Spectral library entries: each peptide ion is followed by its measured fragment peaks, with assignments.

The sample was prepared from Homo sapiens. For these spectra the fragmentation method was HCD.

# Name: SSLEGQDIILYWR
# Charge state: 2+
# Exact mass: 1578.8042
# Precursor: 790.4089
m/z          Abund        assignment
110.072      48
111.753      34
111.760      63
120.081      206
120.622      23
129.067      39
129.103      73
136.076      94           imm(Y)
145.097      52
147.076      49           a2
147.113      36
157.061      36           b2-H2O
158.093      29           y1-NH3
159.091      27           imm(W)
162.116      30
169.060      41
169.137      33
171.112      37
173.092      74
173.128      173          internal SL-CO
175.071      41           b2
175.119      722          y1
180.200      33
181.097      35
186.088      40           internal GQ
187.144      59
199.181      49
201.123      174          internal SL
215.139      194          internal LE-CO
223.107      54
225.125      45           internal LE-H2O
229.119      56           internal DI
242.150      59
243.134      339          internal LE
268.166      78
270.144      598          b3-H2O
277.119      59
278.125      37
284.009      42
288.156      79           b3
297.119      78
300.156      52           internal LEG
301.114      46           internal GQD
312.155      74           internal SLE-H2O
330.165      164          internal SLE
344.171      181          y2-NH3
350.682      38
356.145      64
361.198      673          y2
369.177      101
373.129      72
383.191      82
401.203      213
414.202      43
417.198      74           b4
447.039      61
482.259      152
489.228      46
507.232      51           y3-NH3
524.262      771          y3
535.266      99
549.307      63
606.300      52
637.346      904          y4
643.352      53
646.052      52
750.431      879          y5
829.417      75
863.517      455          y6
935.511      62
978.542      573          y7
1015.477     58
1016.463     54
1106.600     224          y8
1149.523     52
1163.620     1000         y9
1163.859     82
1275.640     98           y10-NH3
1292.669     285          y10
1507.260     58
1580.266     53
END
Est. probability: 0.99

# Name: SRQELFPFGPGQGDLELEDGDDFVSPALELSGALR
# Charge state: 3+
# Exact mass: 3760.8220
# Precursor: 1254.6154
m/z          Abund        assignment
132.247      31
149.892      30
175.118      125          y1
183.080      31
185.127      30           internal AL
206.432      31
218.248      32
223.039      32
238.311      34
283.139      63           internal PGQ
298.146      35
322.925      33
327.204      33
335.522      37
354.531      32
378.737      34
387.523      36
411.223      63           internal PALE
415.181      55           internal GDLE
416.258      73           y4
450.251      32
455.186      83           internal PGQGD
464.291      33
466.213      31
473.247      52           a4
484.208      32           b4-NH3
501.238      179          b4
503.290      172          y5
558.286      32
584.282      33           internal PFGPGQ
586.327      51           a5
597.296      33           b5-NH3
613.336      35
614.321      315          b5
616.374      193          y6
633.489      31
645.228      33
650.960      40
673.339      34
691.740      32
697.314      48
733.394      277          a6
745.419      147          y7
756.328      90
761.389      984          b6
810.096      34
814.357      30
818.387      30
832.811      30
856.895      31
857.049      30
858.440      59           b7
858.504      111          y8
868.637      33
869.423      30
879.929      39           b16++
882.414      30
915.167      32
929.365      37
929.541      104          y9
977.512      150          a8
998.462      96
1001.502     33
1005.508     274          b8
1026.589     786          y10
1034.547     38
1035.539     50
1062.532     258          b9
1081.857     38
1113.620     1000         y11
1141.055     46
1212.687     263          y12
1216.614     69           b11
1308.577     37
1331.060     33
1336.141     34
1344.682     75           b12
1345.661     54
1359.756     183          y13
1409.397     38
1437.024     33
1474.788     170          y14
1516.702     140          b14
1517.734     76
1524.066     60
1550.473     53
1589.826     51           y15
1628.808     50           y16-H2O
1629.121     33
1629.812     63           b15
1642.698     81
1646.825     162          y16
1647.851     96
1687.595     35
1758.852     101          b16
1761.880     112          y17
1872.927     59
1890.926     86           y18
1933.725     48
1978.935     33
END
Est. probability: 0.99